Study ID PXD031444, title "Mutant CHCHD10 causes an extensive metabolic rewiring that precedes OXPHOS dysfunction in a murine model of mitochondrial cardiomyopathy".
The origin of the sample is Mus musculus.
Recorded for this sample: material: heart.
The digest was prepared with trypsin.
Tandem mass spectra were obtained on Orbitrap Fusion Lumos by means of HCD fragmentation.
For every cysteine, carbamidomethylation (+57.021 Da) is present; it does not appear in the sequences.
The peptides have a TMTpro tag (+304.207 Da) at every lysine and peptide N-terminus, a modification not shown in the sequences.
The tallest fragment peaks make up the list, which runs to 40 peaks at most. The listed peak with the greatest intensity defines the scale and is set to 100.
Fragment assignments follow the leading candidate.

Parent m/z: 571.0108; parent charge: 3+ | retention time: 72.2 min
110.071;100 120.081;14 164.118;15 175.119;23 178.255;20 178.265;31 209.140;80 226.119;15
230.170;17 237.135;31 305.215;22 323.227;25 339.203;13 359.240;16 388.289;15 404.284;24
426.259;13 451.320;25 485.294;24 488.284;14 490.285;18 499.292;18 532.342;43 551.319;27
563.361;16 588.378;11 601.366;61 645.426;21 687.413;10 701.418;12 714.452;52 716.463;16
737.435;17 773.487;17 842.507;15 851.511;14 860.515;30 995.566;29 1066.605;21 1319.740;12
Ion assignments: 110.071 = H immonium; 175.119 = y(1); 305.215 = tag ion; 359.240 = y(3); 404.284 = b(1); 426.259 = y(7)++; 488.284 = y(4); 490.285 = b(7)-H2O++; 499.292 = b(7)++; 532.342 = b(2); 601.366 = y(5); 645.426 = b(3); 714.452 = y(6); 716.463 = b(4); 773.487 = b(5); 842.507 = b(6)-H2O; 851.511 = y(7); 860.515 = b(6); 995.566 = y(9); 1066.605 = y(10)
First choice: VQLAGSHILEALR (0.99)
Mods: only the fixed ones
Formula: C70[13C]7H132N20[15N]2O21
Calculated mass: 1710.0113 Da
Precursor mass error: -0.4 ppm
Intensity explained: 57%
Protein: Myosin XVIIIb (Myo18b, E9PV66)
Position in protein: 1282-1294
Protein's organism: Mus musculus
Precursor neutral mass: 1710.011 Da